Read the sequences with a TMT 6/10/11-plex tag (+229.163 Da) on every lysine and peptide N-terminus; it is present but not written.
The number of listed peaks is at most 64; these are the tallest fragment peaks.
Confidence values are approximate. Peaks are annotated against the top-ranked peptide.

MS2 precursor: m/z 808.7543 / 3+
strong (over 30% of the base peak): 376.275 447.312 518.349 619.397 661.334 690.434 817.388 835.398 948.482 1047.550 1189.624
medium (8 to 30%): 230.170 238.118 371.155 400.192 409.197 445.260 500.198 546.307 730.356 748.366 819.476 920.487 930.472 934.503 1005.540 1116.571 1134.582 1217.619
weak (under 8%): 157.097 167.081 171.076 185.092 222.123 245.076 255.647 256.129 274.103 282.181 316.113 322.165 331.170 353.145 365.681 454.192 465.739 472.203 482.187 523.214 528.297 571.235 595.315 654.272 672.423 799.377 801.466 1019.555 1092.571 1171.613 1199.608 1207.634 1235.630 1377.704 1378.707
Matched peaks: 157.10 = internal-PS-CO, 167.08 = internal-PS-H2O, 185.09 = internal-PS, 230.17 = whole tag, 238.12 = internal-PSA-H2O, 245.08 = internal-DE, 256.13 = internal-PSA, 274.10 = internal-SAD, 316.11 = internal-ADE, 371.16 = internal-PSAD, 376.28 = y1+, 445.26 = b3+, 447.31 = y2+, 500.20 = internal-PSADE, 518.35 = y3+, 528.30 = b4-H2O+, 546.31 = b4+, 571.24 = internal-PSADEA, 595.32 = y10++, 619.40 = y4+, 661.33 = b5+, 672.42 = y5-H2O+, 690.43 = y5+, 730.36 = b6-H2O+, 748.37 = b6+, 801.47 = y6-H2O+, 817.39 = b7-H2O+, 819.48 = y6+, 835.40 = b7+, 920.49 = a8+, 930.47 = b8-H2O+, 934.50 = y7+, 948.48 = b8+, 1005.54 = y8+, 1019.56 = a9+, 1047.55 = b9+, 1092.57 = y9+, 1116.57 = b10-H2O+, 1134.58 = b10+, 1171.61 = y10-H2O+, 1189.62 = y10+, 1207.63 = a11+, 1217.62 = b11-H2O+, 1235.63 = b11+, 1377.70 = y12+, 1378.71 = y12+ isotope
Likeliest peptide: GGTTDSSLVSTPSADEATAAK (prob. 99%)
Mass error: -0.9 ppm | Explained intensity: 90% | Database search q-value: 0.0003 | Protein's organism: Drosophila melanogaster | Order not shown by the fragments: G1-T3

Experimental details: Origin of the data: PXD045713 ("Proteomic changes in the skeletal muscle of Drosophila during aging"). The sample analysed here came from Drosophila melanogaster. The sample: run type: fraction series; strain: w1118; material: thorax (skeletal muscle), male; mixed conditions: age 1 week and 8 weeks; fraction: 3. The proteins were cleaved with trypsin. Acquisition: HCD on Orbitrap Fusion.